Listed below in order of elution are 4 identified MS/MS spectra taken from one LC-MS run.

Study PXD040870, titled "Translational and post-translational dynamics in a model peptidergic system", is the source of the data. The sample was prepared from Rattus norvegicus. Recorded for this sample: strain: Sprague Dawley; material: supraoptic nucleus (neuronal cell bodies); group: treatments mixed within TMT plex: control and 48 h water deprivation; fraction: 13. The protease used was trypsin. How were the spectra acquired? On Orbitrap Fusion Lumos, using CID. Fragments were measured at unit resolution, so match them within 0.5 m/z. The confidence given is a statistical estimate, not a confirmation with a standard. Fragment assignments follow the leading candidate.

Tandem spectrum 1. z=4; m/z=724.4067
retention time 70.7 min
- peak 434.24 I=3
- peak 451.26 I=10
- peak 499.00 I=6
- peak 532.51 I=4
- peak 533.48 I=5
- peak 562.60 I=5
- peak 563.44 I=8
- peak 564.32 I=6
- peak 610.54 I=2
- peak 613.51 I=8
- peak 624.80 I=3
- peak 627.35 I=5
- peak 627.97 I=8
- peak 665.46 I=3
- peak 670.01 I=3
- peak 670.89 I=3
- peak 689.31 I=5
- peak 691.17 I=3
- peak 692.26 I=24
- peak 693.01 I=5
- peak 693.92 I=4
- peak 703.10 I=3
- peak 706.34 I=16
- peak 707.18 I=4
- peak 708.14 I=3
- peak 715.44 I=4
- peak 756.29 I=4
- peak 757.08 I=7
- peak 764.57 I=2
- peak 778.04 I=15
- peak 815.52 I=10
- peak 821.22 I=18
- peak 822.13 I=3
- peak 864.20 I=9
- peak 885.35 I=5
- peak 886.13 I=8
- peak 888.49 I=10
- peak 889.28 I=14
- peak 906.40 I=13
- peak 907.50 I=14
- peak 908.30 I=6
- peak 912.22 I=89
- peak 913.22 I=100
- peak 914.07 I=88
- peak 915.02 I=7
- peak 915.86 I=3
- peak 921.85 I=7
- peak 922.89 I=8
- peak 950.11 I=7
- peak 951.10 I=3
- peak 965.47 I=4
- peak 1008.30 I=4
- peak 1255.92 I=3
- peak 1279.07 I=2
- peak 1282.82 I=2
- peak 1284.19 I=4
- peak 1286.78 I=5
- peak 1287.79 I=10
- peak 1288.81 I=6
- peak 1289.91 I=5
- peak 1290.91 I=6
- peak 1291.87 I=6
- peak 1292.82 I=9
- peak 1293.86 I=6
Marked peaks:
| m/z | ion |
|---|---|
| 451.26 | y1 +K[TMTpro] |
| 434.24 | b1 +[TMTpro]-E |
| 950.11 | b10 2+ |
| 692.26 | b6 2+ or y6 2+ |
| 778.04 | b11 3+ or y11 3+ |
First choice: [TMTpro]-EEK[TMTpro]EEEEEEEK[TMTpro]LK[TMTpro]
Reliability: 99%
Close rivals: none
PTMs: a TMTpro tag on the N-terminus, a TMTpro tag on K3, a TMTpro tag on K11 and a TMTpro tag on K13 | Precursor error: +2.2 ppm | Share of listed intensity explained: 9% | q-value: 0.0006 | Protein's organism: Rattus norvegicus

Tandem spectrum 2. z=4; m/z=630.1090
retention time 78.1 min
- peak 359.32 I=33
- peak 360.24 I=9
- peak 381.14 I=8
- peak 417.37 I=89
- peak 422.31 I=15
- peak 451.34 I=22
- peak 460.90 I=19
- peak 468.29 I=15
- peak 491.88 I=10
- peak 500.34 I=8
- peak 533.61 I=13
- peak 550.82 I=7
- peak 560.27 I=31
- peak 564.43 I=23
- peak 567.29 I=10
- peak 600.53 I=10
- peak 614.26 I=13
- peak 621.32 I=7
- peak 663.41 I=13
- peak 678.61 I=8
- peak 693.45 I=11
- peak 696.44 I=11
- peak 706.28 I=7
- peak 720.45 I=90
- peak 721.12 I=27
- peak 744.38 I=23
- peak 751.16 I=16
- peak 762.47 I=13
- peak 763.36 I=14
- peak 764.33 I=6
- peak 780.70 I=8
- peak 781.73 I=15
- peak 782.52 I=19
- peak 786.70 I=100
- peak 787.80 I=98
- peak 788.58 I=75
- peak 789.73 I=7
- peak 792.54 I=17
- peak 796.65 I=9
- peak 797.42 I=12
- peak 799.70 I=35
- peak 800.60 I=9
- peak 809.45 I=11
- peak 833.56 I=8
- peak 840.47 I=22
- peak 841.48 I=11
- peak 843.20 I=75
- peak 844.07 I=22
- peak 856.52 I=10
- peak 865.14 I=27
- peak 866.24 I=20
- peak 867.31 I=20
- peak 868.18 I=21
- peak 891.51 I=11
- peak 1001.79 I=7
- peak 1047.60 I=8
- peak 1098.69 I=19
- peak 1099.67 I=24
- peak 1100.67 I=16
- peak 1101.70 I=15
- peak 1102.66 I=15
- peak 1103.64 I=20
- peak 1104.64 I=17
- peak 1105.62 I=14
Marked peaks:
| m/z | ion |
|---|---|
| 359.32 | y3 +AIR |
| 840.47 | y8 |
| 751.16 | y11 2+ +PMK[TMTpro] |
| 799.70 | y12 2+ +P |
| 843.20 | y13 2+ +S |
| 833.56 | b4 |
| 417.37 | b4 2+ |
| 460.90 | b5 2+ +S |
| 560.27 | b9 3+ |
| 720.45 | b14 3+ |
| 360.24 | y3 isotope |
| 841.48 | y8 isotope |
First choice: [TMTpro]-REQDSPPMK[TMTpro]PGVLDAIR
Reliability: 85%
Close rivals: none
PTMs: a TMTpro tag on the N-terminus and a TMTpro tag on K9 | Precursor error: +1.5 ppm | Share of listed intensity explained: 31% | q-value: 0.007 | Protein's organism: Rattus norvegicus

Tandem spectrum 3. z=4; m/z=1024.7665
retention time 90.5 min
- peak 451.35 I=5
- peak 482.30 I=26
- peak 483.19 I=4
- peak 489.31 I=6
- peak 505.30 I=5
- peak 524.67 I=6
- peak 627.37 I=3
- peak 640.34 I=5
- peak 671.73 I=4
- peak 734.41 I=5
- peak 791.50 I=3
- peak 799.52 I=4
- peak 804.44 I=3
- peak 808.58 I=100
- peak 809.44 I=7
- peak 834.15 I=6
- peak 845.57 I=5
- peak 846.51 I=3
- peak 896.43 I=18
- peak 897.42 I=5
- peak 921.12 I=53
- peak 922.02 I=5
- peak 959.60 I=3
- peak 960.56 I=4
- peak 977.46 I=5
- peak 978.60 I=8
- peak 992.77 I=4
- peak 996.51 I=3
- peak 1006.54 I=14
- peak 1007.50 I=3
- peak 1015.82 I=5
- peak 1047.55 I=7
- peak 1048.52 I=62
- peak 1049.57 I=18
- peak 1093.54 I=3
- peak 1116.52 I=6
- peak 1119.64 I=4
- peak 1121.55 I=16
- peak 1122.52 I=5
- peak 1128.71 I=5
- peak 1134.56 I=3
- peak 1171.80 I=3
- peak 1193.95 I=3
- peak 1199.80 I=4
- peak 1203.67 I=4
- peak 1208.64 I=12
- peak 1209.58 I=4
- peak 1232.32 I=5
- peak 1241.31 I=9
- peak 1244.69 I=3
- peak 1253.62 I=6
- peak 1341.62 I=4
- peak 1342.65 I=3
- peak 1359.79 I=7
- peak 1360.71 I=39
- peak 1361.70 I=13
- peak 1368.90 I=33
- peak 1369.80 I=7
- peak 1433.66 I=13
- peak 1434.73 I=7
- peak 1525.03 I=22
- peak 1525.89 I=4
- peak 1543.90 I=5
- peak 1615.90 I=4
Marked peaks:
| m/z | ion |
|---|---|
| 482.30 | y4 |
| 640.34 | y6 +SA |
| 1253.62 | y13 |
| 627.37 | y13 2+ |
| 1615.90 | y17 |
| 808.58 | y17 2+ |
| 921.12 | y19 2+ +PQ |
| 978.60 | y20 2+ +D |
| 1171.80 | y24 2+ |
| 1368.90 | y28 2+ |
| 1525.03 | y31 2+ +PSQ |
| 505.30 | b2 +[TMTpro]-AE |
| 734.41 | b5 +TGA |
| 791.50 | b6 +G |
| 977.46 | b8 +EG |
| 1048.52 | b9 +A |
| 1360.71 | b12 +PSQ |
| 1241.31 | b23 2+ |
| 483.19 | y4 isotope |
| 1049.57 | b9 isotope |
| 1361.70 | b12 isotope |
First choice: [TMTpro]-AETGAGEGAPSQPPTVEVASDPQPPPAPEASASASAPPLR
Reliability: 90%
Close rivals: none
PTMs: a TMTpro tag on the N-terminus | Precursor error: +0.3 ppm | Share of listed intensity explained: 64% | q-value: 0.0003 | Protein's organism: Rattus norvegicus

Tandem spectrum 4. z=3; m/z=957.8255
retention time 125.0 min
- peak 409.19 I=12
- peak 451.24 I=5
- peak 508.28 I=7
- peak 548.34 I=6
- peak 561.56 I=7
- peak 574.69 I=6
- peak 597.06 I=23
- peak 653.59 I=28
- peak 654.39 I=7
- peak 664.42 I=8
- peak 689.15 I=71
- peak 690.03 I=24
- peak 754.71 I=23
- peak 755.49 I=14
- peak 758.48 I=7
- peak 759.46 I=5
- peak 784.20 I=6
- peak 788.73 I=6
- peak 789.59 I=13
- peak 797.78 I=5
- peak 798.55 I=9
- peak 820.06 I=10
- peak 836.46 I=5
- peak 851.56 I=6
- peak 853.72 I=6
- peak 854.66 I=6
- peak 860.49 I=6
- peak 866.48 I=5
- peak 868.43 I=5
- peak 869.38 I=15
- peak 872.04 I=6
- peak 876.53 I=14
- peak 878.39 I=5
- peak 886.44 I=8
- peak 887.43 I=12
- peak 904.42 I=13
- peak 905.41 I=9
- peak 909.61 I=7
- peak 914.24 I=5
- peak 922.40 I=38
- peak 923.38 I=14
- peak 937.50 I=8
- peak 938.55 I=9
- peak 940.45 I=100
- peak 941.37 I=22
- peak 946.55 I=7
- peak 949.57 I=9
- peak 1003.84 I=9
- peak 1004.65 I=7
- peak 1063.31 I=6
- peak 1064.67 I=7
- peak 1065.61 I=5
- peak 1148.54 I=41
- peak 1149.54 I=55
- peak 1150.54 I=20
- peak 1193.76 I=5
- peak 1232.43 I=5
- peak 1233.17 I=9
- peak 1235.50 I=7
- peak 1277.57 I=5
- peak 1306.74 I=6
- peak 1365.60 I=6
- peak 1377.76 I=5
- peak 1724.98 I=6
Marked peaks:
| m/z | ion |
|---|---|
| 409.19 | y3 +SM[Oxidation]R |
| 508.28 | y4 +V |
| 866.48 | y8 |
| 937.50 | y9 +A |
| 1148.54 | y11 +PN |
| 574.69 | y11 2+ |
| 1277.57 | y12 +E |
| 904.42 | y18 2+ |
| 1064.67 | b7 |
| 597.06 | b9 2+ +GA |
| 653.59 | b10 2+ +L |
| 689.15 | b11 2+ +A |
| 754.71 | b12 2+ +M |
| 1003.84 | b17 2+ |
| 1232.43 | b22 2+ |
| 1065.61 | b7 isotope |
First choice: [TMTpro]-LISGEFIGALAMSEPNAGSDVVSM[Oxidation]R
Reliability: 90%
Close rivals: none
PTMs: a TMTpro tag on the N-terminus and oxidation on M24 | Precursor error: +2.4 ppm | Share of listed intensity explained: 32% | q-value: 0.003 | Protein's organism: Rattus norvegicus